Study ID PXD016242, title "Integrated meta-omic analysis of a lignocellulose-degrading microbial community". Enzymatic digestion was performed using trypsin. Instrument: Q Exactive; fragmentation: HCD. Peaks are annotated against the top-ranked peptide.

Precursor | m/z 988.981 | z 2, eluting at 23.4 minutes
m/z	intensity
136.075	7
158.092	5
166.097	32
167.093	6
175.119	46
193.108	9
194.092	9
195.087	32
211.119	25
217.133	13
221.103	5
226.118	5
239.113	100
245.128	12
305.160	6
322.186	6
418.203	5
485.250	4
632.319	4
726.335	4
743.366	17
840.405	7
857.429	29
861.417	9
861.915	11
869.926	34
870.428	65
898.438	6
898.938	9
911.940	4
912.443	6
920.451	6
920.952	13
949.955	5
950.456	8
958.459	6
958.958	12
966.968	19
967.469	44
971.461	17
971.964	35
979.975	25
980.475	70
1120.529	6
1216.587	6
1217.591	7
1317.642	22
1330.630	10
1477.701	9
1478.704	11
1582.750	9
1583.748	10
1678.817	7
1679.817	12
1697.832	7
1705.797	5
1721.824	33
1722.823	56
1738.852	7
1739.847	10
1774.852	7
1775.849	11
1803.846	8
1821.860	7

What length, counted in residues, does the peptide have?
The peptide has 15 residues.

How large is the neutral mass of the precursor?
Using (m/z − 1.00728) × 2, the mass is 1975.947 Da.

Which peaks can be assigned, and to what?
136.075 → imm. Y
158.092 → y1-17
175.119 → y1
211.119 → a2
217.133 → int(PF-28)
221.103 → b2-18
226.118 → int(PQ)
239.113 → b2
245.128 → int(PF)
305.160 → y2-17
322.186 → y2
485.250 → y3
632.319 → y4
726.335 → b6-18
840.405 → y6-17
857.429 → y6
861.417 → y13-17(2+)
861.915 → y13-17(2+) 13C
869.926 → y13(2+)
870.428 → y13(2+) 13C
911.940 → y14-17(2+)
912.443 → y14-17(2+) 13C
920.451 → y14(2+)
920.952 → y14(2+) 13C
979.975 → precursor-18(2+)
980.475 → precursor-17(2+)
1120.529 → b9
1216.587 → y9-17
1217.591 → b10
1330.630 → y10-17
1477.701 → y11-17
1478.704 → y11-17 13C
1721.824 → y13-17
1722.823 → y13-17 13C
1738.852 → y13
1739.847 → y13 13C

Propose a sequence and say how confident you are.
HTPFFNGYRPQFYFR
Conf.: high, 99%

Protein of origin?
Elongation factor Tu (tuf, A0A1H3D2Z4, Tepidimicrobium xylanilyticum), residues 323 to 337 (not unique: other genes encoding it, 1).

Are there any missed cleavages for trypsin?
No missed cleavages.

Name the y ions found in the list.
y1, y2, y3, y4, y6, y13 and y14.